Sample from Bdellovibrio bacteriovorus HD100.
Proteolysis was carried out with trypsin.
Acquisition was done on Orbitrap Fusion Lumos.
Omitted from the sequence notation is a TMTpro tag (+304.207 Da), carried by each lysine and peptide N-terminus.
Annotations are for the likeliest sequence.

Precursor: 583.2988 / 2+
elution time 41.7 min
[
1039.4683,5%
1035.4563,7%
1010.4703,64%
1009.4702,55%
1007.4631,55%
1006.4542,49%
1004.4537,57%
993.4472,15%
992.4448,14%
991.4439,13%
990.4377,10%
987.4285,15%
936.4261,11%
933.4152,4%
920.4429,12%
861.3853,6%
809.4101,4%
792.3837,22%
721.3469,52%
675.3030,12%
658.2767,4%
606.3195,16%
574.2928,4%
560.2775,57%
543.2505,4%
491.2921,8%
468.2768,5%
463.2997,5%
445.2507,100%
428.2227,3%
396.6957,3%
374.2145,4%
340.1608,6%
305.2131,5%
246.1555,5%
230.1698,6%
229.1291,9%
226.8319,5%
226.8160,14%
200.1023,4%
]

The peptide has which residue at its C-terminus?
Arginine, R.

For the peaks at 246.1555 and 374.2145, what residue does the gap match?
Between the peaks lies a gap of 128.0590, matching glutamine (Q), for which the residue mass is 128.0586.

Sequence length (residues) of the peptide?
7 amino acid residues.

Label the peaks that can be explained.
246.1555 is y2+ +AR, 374.2145 is y3+ +Q, 445.2507 is y4+ +A, 560.2775 is y5+ +D, 675.3030 is y6+ +D, 491.2921 is b1+ +W, 606.3195 is b2+ +D, 721.3469 is b3+ +D, 792.3837 is b4+ +A, 920.4429 is b5+ +Q, 229.1291 is y2-NH3+, 428.2227 is y4-NH3+, 543.2505 is y5-NH3+, 658.2767 is y6-NH3+, 463.2997 is a1+, 574.2928 is prec-H2O++, 200.1023 is internal AQ, 305.2131 is tag ion

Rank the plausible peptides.
WDDAQAR
Conf.: firm